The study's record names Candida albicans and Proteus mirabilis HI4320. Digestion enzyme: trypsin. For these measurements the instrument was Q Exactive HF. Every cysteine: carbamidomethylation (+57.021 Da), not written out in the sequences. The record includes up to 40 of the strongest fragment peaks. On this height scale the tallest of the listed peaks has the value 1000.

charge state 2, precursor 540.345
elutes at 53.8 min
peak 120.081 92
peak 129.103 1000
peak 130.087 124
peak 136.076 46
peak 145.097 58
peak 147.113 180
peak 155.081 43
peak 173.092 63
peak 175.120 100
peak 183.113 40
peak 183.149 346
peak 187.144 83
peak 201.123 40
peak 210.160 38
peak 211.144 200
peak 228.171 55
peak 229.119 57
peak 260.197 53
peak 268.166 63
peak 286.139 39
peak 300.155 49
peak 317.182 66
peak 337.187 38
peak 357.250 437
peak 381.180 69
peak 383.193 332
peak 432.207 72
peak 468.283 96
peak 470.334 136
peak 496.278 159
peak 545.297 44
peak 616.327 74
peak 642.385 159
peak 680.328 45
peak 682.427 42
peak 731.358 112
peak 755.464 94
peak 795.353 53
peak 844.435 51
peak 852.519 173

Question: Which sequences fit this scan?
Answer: KVPLGDIPIK
Confidence: 0.99

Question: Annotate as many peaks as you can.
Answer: 129.10 (y1-H2O); 130.09 (y1-NH3); 147.11 (y1); 210.16 (b2-H2O); 211.14 (b2-NH3); 228.17 (b2); 260.20 (y2); 268.17 (int PLG); 286.14 (int LGD); 357.25 (y3); 383.19 (int PLGD); 470.33 (y4); 496.28 (int PLGDI); 642.39 (y6); 755.46 (y7); 852.52 (y8)

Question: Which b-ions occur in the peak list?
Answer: b2.

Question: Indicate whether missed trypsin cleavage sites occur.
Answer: Yes, 1; the enzyme did not cut after K1.

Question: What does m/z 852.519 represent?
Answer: That peak, m/z 852.519, is y8: the last 8 residues (PLGDIPIK), charge 1+.

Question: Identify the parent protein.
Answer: 7-carboxy-7-deazaguanine synthase (queE, B4F237, Proteus mirabilis), residues 51 to 60.